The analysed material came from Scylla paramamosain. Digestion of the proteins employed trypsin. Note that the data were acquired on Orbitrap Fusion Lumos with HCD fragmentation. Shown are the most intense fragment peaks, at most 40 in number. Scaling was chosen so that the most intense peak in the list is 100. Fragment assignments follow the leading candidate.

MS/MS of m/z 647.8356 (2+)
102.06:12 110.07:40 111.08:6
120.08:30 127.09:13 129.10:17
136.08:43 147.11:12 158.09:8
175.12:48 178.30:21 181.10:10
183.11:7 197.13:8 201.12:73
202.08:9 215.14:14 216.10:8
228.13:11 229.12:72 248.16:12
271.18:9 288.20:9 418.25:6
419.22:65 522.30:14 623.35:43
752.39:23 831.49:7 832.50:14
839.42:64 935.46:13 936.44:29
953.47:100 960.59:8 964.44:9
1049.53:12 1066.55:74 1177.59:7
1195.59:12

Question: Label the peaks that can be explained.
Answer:
ion	m/z
immonium E	102.06
immonium F	120.08
y_1-NH3	158.09
y_1	175.12
a_2	201.12
internal NS	202.08
internal IN	228.13
b_2	229.12
y_2-NH3	271.18
y_2	288.20
y_3-NH3	418.25
y_4	522.30
y_5	623.35
y_6	752.39
y_7	839.42
y_8-H2O	935.46
y_8-NH3	936.44
y_8	953.47
y_9-NH3	1049.53
y_9	1066.55
y_10-H2O	1177.59
y_10	1195.59

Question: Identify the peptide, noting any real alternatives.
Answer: VEINSETSFLR
Confidence in the match: 0.99

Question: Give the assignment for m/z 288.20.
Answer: The ion y_2 gives the peak at m/z 288.20; it corresponds to the last 2 residues (LR), charge 1+.

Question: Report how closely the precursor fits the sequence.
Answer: The expected m/z is 647.8355, making the error +0.1 ppm.

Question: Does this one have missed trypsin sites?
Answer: The peptide contains none.

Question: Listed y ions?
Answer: y1, y2, y4, y5, y6, y7, y8, y9 and y10.